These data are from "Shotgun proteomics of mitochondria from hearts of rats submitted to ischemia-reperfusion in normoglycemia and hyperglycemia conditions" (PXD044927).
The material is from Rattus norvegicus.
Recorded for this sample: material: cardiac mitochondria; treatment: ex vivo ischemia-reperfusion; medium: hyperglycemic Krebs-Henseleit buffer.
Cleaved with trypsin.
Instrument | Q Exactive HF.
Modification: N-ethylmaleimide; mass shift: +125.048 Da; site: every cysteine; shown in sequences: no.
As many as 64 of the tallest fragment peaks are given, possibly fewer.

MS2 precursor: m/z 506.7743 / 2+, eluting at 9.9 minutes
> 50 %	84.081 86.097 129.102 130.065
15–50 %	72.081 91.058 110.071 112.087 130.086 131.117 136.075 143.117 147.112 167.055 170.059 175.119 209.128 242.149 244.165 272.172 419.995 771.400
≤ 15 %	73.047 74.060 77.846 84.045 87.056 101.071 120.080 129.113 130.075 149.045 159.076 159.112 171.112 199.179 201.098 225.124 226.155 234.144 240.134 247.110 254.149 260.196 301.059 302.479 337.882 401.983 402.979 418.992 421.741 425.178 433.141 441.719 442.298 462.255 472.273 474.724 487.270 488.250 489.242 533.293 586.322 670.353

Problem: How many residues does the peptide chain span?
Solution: Its length is 9 residues.

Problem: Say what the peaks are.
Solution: 147.11 [y1 +K] | 234.14 [y2 +S] | 462.26 [y4 +DL] | 533.29 [y5 +A] | 670.35 [y6 +H] | 771.40 [y7 +T] | 242.15 [b2 +LQ] | 129.10 [y1-H2O] | 130.09 [y1-NH3] | 441.72 [y8-NH3++] | 225.12 [b2-NH3] | 425.18 [int(THAD)] | 74.06 [Imm-T] | 84.05 [Imm-Q-NH3] | 84.08 [Imm-K-NH3] | 86.10 [Imm-L/I] | 101.07 [Imm-Q] | 110.07 [Imm-H]

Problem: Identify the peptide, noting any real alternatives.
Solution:
- LQTHADLSK: 0.99

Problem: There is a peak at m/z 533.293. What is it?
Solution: m/z: 533.293 | Ion: y5 | Description: the last 5 residues (ADLSK), charge 1+

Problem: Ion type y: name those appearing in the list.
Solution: y1, y2, y4, y5, y6 and y7.

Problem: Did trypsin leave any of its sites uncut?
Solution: None.